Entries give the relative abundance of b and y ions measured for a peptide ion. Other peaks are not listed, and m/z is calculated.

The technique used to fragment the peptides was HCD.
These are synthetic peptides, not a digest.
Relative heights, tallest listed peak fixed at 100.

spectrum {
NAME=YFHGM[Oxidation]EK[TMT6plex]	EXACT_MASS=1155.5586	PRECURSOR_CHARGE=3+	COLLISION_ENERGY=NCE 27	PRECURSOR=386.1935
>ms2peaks
224.60 / 4 b3^2
311.14 / 2 b2
326.63 / 6 b5^2
326.68 / 3 y3^2
376.28 / 63 y1
391.15 / 4 b6^2
423.72 / 46 y5^2
497.25 / 100 y6^2
505.22 / 5 b4
505.32 / 37 y2
652.25 / 7 b5
652.35 / 3 y3
709.38 / 30 y4
}

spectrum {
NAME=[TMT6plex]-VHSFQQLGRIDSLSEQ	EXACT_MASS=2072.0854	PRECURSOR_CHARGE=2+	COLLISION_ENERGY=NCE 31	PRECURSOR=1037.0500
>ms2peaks
147.08 / 9 y1
276.12 / 2 y2
329.24 / 59 b1
363.15 / 3 y3
466.30 / 33 b2
553.33 / 13 b3
563.27 / 2 y5
641.86 / 14 b9^2
687.35 / 2 y12^2
698.41 / 6 b10^2
700.40 / 8 b4
755.92 / 100 b11^2
799.44 / 13 b12^2
828.46 / 11 b5
855.98 / 18 b13^2
872.93 / 16 y15^2
899.49 / 18 b14^2
947.48 / 3 y8
956.52 / 10 b6
964.02 / 58 b15^2
1004.50 / 15 y9
1069.60 / 9 b7
1117.58 / 11 y10
1126.62 / 2 b8
1245.64 / 7 y11
1373.70 / 8 y12
1510.83 / 3 b11
1520.77 / 11 y13
1607.80 / 17 y14
1744.86 / 13 y15
}

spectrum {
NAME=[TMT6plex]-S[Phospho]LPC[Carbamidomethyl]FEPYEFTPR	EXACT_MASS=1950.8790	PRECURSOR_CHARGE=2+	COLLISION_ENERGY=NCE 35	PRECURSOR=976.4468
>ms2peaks
175.12 / 13 y1
272.17 / 27 y2
373.22 / 10 y3
397.17 / 67 b1
510.25 / 10 b2
520.29 / 46 y4
649.33 / 6 y5
721.82 / 11 y11^2
767.34 / 9 b4
909.45 / 99 y7
1038.49 / 14 y8
1043.45 / 18 b6
1185.56 / 13 y9
1345.59 / 12 y10
1442.64 / 100 y11
1555.72 / 23 y12
}

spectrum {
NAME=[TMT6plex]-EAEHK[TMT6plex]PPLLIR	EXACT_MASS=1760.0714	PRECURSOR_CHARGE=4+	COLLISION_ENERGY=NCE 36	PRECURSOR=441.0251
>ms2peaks
175.12 / 25 y1
288.20 / 4 y2
306.22 / 17 y5^2
348.68 / 27 b4^2
351.87 / 8 b5^3
354.74 / 22 y6^2
359.21 / 13 b1
401.29 / 15 y3
430.25 / 22 b2
454.27 / 2 b8^3
514.37 / 14 y4
527.31 / 38 b5^2
533.37 / 9 y7^2
559.29 / 100 b3
601.90 / 1 y8^2
611.42 / 66 y5
696.35 / 8 b4
708.48 / 48 y6
}

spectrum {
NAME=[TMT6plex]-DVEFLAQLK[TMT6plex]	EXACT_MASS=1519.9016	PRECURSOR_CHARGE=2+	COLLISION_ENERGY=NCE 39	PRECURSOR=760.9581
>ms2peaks
345.20 / 100 b1
376.28 / 76 y1
444.27 / 35 b2
489.36 / 37 y2
573.31 / 60 b3
617.42 / 23 y3
688.46 / 33 y4
720.38 / 47 b4
801.54 / 15 y5
833.46 / 32 b5
904.50 / 24 b6
948.61 / 13 y6
1032.56 / 18 b7
1077.65 / 8 y7
1145.64 / 5 b8
1176.72 / 5 y8
}

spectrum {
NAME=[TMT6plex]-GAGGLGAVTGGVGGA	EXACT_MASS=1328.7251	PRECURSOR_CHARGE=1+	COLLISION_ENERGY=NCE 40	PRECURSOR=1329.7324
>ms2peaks
204.10 / 2 y3
287.19 / 26 b1
358.23 / 26 b2
415.25 / 28 b3
472.27 / 68 b4
585.36 / 41 b5
642.38 / 100 b6
713.41 / 56 b7
812.48 / 11 b8
913.53 / 4 b9
970.55 / 3 b10
1027.57 / 4 b11
}

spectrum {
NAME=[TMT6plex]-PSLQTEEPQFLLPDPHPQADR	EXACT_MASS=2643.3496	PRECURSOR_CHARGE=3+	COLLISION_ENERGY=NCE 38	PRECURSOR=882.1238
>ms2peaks
175.12 / 13 y1
290.15 / 1 y2
293.65 / 1 y5^2
361.18 / 2 y3
362.18 / 6 y6^2
410.71 / 17 y7^2
414.26 / 6 b2
489.24 / 2 y4
516.75 / 5 y9^2
527.34 / 11 b3
573.29 / 2 y10^2
586.29 / 46 y5
655.40 / 20 b4
723.35 / 2 y6
756.45 / 12 b5
820.41 / 100 y7
885.49 / 21 b6
935.43 / 2 y8
1014.53 / 59 b7
1032.49 / 19 y9
1145.57 / 4 y10
1239.64 / 8 b9
1258.65 / 2 y11
1386.71 / 3 b10
1405.72 / 1 y12
1499.79 / 2 b11
}

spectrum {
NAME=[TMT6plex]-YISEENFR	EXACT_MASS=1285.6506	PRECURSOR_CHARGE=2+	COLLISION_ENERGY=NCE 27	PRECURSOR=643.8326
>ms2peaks
175.12 / 70 y1
322.19 / 14 y2
393.23 / 100 b1
436.23 / 82 y3
506.32 / 58 b2
565.27 / 72 y4
593.35 / 27 b3
722.39 / 91 b4
781.35 / 41 y6
851.43 / 80 b5
894.43 / 71 y7
965.48 / 56 b6
1112.55 / 35 b7
}